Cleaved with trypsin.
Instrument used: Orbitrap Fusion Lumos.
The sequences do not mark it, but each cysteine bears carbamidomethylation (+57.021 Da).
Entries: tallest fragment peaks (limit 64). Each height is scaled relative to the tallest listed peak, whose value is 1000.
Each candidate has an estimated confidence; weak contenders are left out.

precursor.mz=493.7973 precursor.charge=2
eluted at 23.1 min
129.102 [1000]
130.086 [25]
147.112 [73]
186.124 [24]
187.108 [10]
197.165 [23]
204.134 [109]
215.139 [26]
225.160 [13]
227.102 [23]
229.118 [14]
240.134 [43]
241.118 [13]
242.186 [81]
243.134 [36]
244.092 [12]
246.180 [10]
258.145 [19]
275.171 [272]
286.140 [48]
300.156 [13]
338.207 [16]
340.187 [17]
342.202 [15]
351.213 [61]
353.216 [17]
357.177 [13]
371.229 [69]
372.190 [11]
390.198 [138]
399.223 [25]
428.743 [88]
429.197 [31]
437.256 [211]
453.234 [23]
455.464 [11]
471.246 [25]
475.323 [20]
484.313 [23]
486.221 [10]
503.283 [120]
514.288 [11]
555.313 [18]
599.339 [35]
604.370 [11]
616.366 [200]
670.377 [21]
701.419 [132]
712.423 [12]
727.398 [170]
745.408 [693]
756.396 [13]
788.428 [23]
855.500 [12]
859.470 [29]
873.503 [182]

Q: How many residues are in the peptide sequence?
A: Number of residues: 9.

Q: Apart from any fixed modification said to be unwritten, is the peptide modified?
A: No, none to report.

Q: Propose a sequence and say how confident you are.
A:
* IKELLDAGK (90%)

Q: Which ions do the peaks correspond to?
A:
129.102 → y1-18
130.086 → y1-17
147.112 → y1
186.124 → y2-18
187.108 → y2-17
204.134 → y2
215.139 → internal EL-28
225.160 → b2-17
229.118 → internal LD
242.186 → b2
243.134 → internal EL
244.092 → internal DAG
258.145 → y3-17
275.171 → y3
300.156 → internal LDA
342.202 → internal LLD
353.216 → b3-18
357.177 → internal LDAG
371.229 → b3
372.190 → y4-18
390.198 → y4
428.743 → y8-17(2+)
437.256 → y8(2+)
471.246 → internal ELLD
484.313 → b4
503.283 → y5
599.339 → y6-17
616.366 → y6
712.423 → b6
727.398 → y7-18
745.408 → y7
855.500 → y8-18
873.503 → y8
Likely interfering peptide: DGLPEISKK (2+), giving b3 286.140, y4 475.323, y5 604.370, y6 701.419